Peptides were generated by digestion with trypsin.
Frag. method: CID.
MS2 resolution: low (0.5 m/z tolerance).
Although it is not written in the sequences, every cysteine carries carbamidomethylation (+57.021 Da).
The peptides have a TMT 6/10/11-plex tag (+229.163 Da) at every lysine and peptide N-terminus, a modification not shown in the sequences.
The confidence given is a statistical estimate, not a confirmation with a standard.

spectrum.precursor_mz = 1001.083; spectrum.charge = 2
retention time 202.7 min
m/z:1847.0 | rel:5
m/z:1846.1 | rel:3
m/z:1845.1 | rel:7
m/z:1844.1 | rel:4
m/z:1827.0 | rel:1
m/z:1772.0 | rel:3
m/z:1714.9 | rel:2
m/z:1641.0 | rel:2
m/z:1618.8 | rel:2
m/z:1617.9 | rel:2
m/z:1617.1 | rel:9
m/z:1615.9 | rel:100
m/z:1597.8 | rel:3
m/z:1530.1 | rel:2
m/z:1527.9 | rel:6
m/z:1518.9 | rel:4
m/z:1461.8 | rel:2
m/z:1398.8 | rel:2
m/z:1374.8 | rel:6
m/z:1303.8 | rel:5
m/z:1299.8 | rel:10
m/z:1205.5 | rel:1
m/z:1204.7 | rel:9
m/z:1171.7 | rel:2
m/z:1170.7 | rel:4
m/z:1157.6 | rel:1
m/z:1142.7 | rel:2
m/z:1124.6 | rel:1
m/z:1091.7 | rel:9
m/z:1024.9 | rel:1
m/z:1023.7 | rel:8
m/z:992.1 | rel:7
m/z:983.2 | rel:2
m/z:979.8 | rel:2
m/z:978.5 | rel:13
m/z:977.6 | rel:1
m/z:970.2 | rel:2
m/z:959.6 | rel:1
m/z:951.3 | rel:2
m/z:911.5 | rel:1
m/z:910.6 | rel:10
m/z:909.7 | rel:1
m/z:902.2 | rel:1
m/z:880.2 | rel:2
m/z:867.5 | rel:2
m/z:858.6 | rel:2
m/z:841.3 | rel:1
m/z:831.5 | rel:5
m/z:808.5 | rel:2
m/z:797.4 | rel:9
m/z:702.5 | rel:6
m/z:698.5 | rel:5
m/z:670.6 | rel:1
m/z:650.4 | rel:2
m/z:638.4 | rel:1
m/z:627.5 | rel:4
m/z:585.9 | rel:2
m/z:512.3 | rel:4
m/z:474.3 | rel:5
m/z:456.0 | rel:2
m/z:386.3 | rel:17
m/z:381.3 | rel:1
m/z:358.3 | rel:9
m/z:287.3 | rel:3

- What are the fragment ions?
  287.3 b1
358.3 a2
386.3 b2
474.3 y4
512.3 a4
627.5 b5
698.5 b6
702.5 y6
797.4 b7
808.5 y15 2+
831.5 y7
910.6 b8
911.5 b8 iso1
978.5 y8
992.1 prec-H2O 2+
1023.7 b9
1091.7 y9
1170.7 b10
1171.7 b10 iso1
1204.7 y10
1205.5 y10 iso1
1299.8 b11
1303.8 y11
1374.8 y12
1398.8 b12
1518.9 y14
1527.9 b13
1597.8 y15-H2O
1615.9 y15
1617.1 y15 iso1
1641.0 b14

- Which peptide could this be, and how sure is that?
  GVPGSAVLLFEVELVSR - 0.99

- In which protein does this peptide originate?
  Peptidyl-prolyl cis-trans isomerase FKBP10 (Fkbp10, Q61576), residues 468 to 484.